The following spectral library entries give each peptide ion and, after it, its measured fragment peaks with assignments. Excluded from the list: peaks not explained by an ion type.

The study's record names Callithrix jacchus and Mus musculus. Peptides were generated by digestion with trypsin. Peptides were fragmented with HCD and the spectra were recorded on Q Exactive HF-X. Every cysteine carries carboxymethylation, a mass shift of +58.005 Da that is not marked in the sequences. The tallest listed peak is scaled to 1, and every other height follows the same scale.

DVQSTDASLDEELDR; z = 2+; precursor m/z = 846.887
175.119 (0.469) "y1";
187.108 (1.000) "a2";
198.087 (0.152) "QS-H2O internal";
215.103 (0.557) "b2";
216.098 (0.154) "QS internal";
228.134 (0.089) "VQ internal";
290.147 (0.090) "y2";
325.150 (0.077) "b3-H2O";
343.161 (0.344) "b3";
403.232 (0.140) "y3";
430.194 (0.079) "b4";
532.271 (0.119) "y4";
661.316 (0.257) "y5";
730.831 (0.087) "y13-H2O^2+";
731.333 (0.099) "y13-H2O^2+ M+1";
776.343 (0.242) "y6";
889.422 (0.250) "y7";
976.455 (0.463) "y8";
1047.491 (0.376) "y9";
1162.517 (0.395) "y10";
1263.570 (0.233) "y11";
1350.604 (0.493) "y12"
Reliability: very likely

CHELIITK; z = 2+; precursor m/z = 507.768
74.060 (0.113) "Imm-T";
84.045 (0.156) "Imm-E-H2O";
84.081 (0.293) "Imm-K-NH3";
86.097 (1.000) "Imm-L/I";
102.055 (0.101) "Imm-E";
110.071 (0.217) "Imm-H";
129.102 (0.388) "y1-H2O";
130.086 (0.140) "y1-NH3";
147.112 (0.186) "y1";
248.159 (0.069) "y2";
299.079 (0.088) "b2";
361.243 (0.051) "y3";
541.203 (0.054) "b4";
654.288 (0.052) "b5"
Reliability: near certain

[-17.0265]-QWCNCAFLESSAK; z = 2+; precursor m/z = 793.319
120.081 (0.272) "Imm-F";
129.102 (0.755) "y1-H2O";
130.086 (0.468) "y1-NH3";
147.113 (0.726) "y1";
200.139 (0.175) "y2-H2O";
201.123 (0.147) "y2-NH3";
218.150 (1.000) "y2";
392.214 (0.154) "y4";
461.237 (0.517) "AFLE internal";
634.340 (0.196) "y6";
781.408 (0.173) "y7";
852.438 (0.221) "y8"
Reliability: near certain

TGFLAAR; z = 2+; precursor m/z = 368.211
74.060 (0.174) "a1";
86.097 (1.000) "Imm-L/I";
120.081 (0.409) "Imm-F";
131.081 (0.036) "a2";
158.092 (0.030) "y1-NH3";
159.077 (0.056) "b2";
175.119 (0.156) "y1";
317.192 (0.078) "y3";
430.276 (0.097) "y4"
Reliability: very likely